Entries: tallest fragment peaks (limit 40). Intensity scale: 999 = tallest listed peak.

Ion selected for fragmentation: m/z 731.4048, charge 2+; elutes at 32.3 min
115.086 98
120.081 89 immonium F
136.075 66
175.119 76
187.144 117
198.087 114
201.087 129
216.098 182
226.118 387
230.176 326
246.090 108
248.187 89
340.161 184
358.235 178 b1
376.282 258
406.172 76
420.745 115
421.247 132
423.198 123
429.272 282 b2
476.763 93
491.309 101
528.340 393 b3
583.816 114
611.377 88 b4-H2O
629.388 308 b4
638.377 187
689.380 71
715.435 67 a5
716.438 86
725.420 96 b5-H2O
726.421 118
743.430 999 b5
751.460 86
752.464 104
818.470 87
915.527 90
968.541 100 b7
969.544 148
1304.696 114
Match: (tmt)-QAVTNPQNTLF
Confidence: 99%
Could also be: nothing close
Modified residues: a TMT 6/10/11-plex tag on the N-terminus
Chemical formula: C62[13C]4H105N16[15N]O20
Precursor error: +8.5 ppm
Intensity explained: 40%
Bonds covered: 6 of 10

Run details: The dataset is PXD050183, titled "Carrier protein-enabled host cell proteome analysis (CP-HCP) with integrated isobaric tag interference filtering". Source species: Escherichia coli. DH5-alpha E. coli grown in LB, lysed, trypsin-digested, TMT-labelled and multiplexed with varying carrier proteome and BSA; analysed on Orbitrap Fusion by data-dependent MS2 or SPS-MS3 with real-time search. Conditions of this sample: strain: DH5-alpha; material: cell lysate digest; medium: LB broth. Proteolysis was carried out with trypsin. How were the spectra acquired? On Orbitrap Fusion, using HCD.